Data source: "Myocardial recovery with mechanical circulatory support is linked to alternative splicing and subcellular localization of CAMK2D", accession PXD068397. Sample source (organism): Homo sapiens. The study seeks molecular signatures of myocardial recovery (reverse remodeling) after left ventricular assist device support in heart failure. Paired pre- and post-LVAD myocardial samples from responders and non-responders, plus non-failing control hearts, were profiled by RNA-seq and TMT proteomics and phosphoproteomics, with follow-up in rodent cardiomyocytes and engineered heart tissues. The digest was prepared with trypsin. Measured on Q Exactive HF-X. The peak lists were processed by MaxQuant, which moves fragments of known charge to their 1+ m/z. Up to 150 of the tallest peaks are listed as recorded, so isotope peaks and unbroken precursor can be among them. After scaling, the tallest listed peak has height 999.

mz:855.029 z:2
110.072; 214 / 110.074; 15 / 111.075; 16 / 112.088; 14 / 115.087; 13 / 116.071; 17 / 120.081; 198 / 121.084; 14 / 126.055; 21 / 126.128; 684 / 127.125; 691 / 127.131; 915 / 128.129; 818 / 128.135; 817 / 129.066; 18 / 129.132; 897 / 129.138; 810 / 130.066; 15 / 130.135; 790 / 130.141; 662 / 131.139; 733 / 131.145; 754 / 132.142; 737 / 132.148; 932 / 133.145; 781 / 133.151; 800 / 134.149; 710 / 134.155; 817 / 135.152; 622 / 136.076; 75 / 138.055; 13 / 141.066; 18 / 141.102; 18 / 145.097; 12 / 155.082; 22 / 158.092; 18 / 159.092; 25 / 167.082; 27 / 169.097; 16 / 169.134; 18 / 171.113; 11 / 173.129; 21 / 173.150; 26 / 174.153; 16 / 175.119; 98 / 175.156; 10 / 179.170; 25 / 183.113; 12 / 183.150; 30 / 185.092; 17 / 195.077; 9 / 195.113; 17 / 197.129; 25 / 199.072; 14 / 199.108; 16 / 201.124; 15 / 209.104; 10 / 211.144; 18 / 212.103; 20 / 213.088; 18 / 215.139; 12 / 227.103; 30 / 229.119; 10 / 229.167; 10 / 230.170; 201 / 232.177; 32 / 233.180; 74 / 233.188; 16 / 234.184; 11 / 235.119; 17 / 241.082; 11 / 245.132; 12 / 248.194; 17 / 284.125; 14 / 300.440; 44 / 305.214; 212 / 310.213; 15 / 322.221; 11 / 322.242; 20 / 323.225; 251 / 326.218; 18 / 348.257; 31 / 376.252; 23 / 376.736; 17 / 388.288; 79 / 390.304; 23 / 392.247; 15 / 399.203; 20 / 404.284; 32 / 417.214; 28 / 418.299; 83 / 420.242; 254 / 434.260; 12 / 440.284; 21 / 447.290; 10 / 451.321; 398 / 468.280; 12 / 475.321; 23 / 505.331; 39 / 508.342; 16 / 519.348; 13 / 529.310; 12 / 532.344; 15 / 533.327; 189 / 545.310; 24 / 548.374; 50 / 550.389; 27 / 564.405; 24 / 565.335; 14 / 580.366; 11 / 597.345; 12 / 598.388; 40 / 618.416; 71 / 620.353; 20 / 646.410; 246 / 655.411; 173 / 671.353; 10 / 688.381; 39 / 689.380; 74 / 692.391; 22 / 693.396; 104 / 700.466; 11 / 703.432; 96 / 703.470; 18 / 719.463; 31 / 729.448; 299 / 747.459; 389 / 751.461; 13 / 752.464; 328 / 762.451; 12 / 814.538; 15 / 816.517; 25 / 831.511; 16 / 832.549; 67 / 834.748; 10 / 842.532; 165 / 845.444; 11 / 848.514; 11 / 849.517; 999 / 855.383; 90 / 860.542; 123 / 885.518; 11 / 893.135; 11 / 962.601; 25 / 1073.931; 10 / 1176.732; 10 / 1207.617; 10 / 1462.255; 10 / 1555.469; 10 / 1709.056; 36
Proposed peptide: [TMTpro]-DLLTIPPGFK[TMTpro] (0.99)
Mods: a TMTpro tag on the N-terminus and a TMTpro tag on K10
Theoretical neutral mass: 1708.0420 Da
Explained intensity: 86%
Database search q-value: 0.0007
From protein: Superkiller complex protein 2 (SKIC2, Q15477)
Protein's organism: Homo sapiens
Fragment ions:
* 451.321 = y1
* 598.388 = y2
* 655.411 = y3
* 752.464 = y4
* 849.517 = y5
* 962.601 = y6
* 1176.732 = y8
* 420.242 = b1
* 533.327 = b2
* 646.410 = b3
* 747.459 = b4
* 860.542 = b5
* 729.448 = b4-H2O
* 842.532 = b5-H2O
* 392.247 = a1
* 505.331 = a2
* 618.416 = a3
* 719.463 = a4
* 832.549 = a5
* 1709.056 = p
* 155.082 = int PG
* 183.150 = int IP-CO
* 195.113 = int PP
* 197.129 = int LT-H2O
* 211.144 = int IP
* 215.139 = int LT
* 399.203 = int PPGF
* 120.081 = immonium F
* 305.214 = tag ion
* 126.128 = reporter ion
* 127.125 = reporter ion
* 127.131 = reporter ion
* 128.129 = reporter ion
* 128.135 = reporter ion
* 129.132 = reporter ion
* 129.138 = reporter ion
* 130.135 = reporter ion
* 130.141 = reporter ion
* 131.139 = reporter ion
* 131.145 = reporter ion
* 132.142 = reporter ion
* 132.148 = reporter ion
* 133.145 = reporter ion
* 133.151 = reporter ion
* 134.149 = reporter ion
* 134.155 = reporter ion
* 135.152 = reporter ion
* 121.084 = immonium F iso1